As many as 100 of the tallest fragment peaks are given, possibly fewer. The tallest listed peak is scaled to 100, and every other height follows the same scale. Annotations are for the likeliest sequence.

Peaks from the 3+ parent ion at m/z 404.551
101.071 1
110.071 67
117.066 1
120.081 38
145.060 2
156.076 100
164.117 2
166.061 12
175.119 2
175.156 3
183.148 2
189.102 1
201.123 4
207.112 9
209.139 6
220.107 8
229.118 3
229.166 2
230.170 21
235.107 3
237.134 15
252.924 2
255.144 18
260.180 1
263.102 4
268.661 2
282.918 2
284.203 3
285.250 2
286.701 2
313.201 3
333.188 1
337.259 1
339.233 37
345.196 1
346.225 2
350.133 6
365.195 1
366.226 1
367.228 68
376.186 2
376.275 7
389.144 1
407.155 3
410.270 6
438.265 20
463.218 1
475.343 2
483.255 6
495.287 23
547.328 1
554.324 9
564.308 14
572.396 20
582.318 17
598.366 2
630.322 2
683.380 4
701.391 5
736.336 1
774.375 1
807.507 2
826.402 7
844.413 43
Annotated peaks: 156.076 (y(1)), 255.144 (y(2)), 483.255 (y(4)), 630.322 (y(5)), 774.375 (y(7)), 367.228 (b(1)), 438.265 (b(2)), 495.287 (b(3)), 582.318 (b(4)), 365.195 (b(5) 2+), 844.413 (b(6)), 237.134 (y(2)-H2O), 564.308 (b(4)-H2O), 826.402 (b(6)-H2O), 339.233 (a(1)), 410.270 (a(2)), 554.324 (a(4)), 117.066 (internal GS-CO), 145.060 (internal GS), 201.123 (internal DI-CO), 207.112 (internal SF-CO), 229.118 (internal DI), 235.107 (internal SF), 263.102 (internal FD), 350.133 (internal SFD), 376.186 (internal FDI), 407.155 (internal GSFD), 463.218 (internal SFDI), 110.071 (immonium H), 120.081 (immonium F), 230.170 (cleaved tag)
Possible sequences:
- [TMT6plex]-HAGSFDIVH | 99%
Modifications: a TMT 6/10/11-plex tag on the N-terminus
Chemical formula: C52[13C]4H83N14[15N]O15
Intensity explained: 84%
Bond coverage: 8 of 8
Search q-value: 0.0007
From protein: 40S ribosomal protein S4 (NEMVEDRAFT_v1g173646, A7SRV8)
Observed mass: 1210.631 Da
Termini: one end was not made by the enzyme
Order not shown by the fragments: none

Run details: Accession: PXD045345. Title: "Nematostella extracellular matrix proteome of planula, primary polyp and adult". Organism of origin: Nematostella vectensis. Experimental condition: material: decellularized mesoglea (extracellular matrix). The digest was prepared with trypsin. Measurements were performed with Q Exactive as the instrument.